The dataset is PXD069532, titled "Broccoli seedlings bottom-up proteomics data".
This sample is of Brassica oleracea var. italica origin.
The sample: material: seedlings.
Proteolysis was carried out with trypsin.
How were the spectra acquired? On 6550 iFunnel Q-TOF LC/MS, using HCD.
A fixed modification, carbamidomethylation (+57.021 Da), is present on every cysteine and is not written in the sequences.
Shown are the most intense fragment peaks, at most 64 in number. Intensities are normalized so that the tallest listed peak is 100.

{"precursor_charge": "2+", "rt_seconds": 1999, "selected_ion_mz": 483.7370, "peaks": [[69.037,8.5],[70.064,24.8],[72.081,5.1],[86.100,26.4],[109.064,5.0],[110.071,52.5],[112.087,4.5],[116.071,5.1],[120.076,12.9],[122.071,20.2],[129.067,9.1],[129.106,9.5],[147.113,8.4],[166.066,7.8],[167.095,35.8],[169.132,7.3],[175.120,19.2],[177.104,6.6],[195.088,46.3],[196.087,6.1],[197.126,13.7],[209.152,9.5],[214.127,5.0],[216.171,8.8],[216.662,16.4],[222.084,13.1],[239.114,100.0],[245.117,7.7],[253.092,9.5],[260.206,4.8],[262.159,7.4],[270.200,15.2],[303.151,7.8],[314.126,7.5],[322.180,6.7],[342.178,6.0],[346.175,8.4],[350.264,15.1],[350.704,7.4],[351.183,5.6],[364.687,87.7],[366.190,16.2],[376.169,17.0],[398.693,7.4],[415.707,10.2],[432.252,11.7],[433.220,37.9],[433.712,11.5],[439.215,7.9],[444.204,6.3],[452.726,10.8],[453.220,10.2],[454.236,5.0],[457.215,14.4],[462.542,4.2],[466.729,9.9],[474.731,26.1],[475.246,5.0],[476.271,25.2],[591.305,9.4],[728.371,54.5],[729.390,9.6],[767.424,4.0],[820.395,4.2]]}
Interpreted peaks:
immonium H	110.071
immonium R-NH3	112.087
y1	175.120
b2	239.114
internal HD	253.092
y3-NH3	346.175
y6(2+)	364.687
b3	376.169
y7(2+)	433.220
prec-H2O(2+)	474.731
y5	591.305
y6	728.371
Proposed peptide: THHDITSR [fair, 80%]
Observed mass: 965.459 Da